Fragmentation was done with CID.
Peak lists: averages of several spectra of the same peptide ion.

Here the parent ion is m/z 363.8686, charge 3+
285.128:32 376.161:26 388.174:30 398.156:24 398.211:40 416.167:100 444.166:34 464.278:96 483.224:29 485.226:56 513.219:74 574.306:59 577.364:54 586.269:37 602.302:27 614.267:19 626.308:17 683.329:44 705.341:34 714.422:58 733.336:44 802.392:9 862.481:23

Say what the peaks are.
376.161: b3; 398.211: internal FHI; 416.167: internal MFH; 464.278: y4; 485.226: a4; 513.219: b4; 577.364: y5; 626.308: b5; 683.329: b6; 714.422: y6

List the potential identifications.
PMFHIGFIK, 0.99

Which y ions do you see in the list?
y4, y5 and y6.

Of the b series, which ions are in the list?
b3, b4, b5 and b6.